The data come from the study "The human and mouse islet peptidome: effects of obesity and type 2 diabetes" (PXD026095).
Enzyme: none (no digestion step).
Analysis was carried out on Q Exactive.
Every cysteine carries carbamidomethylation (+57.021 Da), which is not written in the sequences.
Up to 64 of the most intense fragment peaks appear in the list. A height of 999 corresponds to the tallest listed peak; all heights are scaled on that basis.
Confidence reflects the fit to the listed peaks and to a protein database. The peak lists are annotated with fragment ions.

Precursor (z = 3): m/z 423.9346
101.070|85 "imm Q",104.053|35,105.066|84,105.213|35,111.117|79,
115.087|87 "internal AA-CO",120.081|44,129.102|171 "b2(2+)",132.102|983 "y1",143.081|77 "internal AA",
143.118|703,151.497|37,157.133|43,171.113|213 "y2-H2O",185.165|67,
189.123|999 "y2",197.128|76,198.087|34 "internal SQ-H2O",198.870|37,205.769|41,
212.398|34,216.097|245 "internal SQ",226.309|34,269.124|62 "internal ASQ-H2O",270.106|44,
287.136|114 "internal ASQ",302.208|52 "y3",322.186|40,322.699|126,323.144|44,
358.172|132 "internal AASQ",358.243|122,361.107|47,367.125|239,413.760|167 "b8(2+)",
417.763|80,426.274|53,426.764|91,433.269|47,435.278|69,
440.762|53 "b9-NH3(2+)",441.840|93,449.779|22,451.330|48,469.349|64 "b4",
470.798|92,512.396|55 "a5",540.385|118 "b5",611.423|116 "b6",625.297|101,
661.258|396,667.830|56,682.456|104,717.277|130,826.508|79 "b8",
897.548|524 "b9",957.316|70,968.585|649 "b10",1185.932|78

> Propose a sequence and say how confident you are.
KKLVAASQAALGL (0.99)

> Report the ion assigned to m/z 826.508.
That peak, m/z 826.508, is b8: the first 8 residues (KKLVAASQ), charge 1+.

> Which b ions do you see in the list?
b2, b4, b5, b6, b8, b9 and b10.